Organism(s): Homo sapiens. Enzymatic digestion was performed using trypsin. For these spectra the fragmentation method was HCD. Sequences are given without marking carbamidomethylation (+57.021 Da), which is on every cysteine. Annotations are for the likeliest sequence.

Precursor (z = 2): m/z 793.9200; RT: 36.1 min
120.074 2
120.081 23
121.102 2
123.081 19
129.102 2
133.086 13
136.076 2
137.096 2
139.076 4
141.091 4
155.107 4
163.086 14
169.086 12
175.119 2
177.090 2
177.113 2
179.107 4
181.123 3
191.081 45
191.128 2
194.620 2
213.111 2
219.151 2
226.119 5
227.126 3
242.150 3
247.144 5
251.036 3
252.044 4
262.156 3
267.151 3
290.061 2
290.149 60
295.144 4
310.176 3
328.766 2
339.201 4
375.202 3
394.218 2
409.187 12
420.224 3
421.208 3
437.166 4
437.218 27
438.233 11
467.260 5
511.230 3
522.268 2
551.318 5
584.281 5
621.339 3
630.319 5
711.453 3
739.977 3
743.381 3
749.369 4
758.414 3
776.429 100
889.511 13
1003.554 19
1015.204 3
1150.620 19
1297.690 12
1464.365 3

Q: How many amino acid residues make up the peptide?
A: Its length is 12 residues.

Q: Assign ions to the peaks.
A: 310.176 is y2, 438.233 is y3, 551.318 is y4, 776.429 is y6, 889.511 is y7, 1003.554 is y8, 1150.620 is y9, 1297.690 is y10, 191.081 is b1, 290.149 is b2, 437.218 is b3, 584.281 is b4, 129.102 is y1-H2O, 420.224 is y3-H2O, 421.208 is y3-NH3, 163.086 is a1, 262.156 is a2, 219.151 is internal VF-CO, 226.119 is internal PQ, 242.150 is internal QI, 247.144 is internal VF, 267.151 is internal FF-CO, 295.144 is internal FF, 339.201 is internal IPQ, 375.202 is internal FNI, 409.187 is internal FFN, 467.260 is internal PQIQ, 522.268 is internal FFNI, 630.319 is internal PQIQY, 120.081 is imm F, 136.076 is imm Y

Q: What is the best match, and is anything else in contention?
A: [Carbamyl]-FVFFNIPQIQYK [0.99]

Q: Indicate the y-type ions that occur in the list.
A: y2, y3, y4, y6, y7, y8, y9 and y10.

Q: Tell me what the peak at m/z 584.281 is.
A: m/z: 584.281 | Ion: b4 | Description: the first 4 residues (FVFF), charge 1+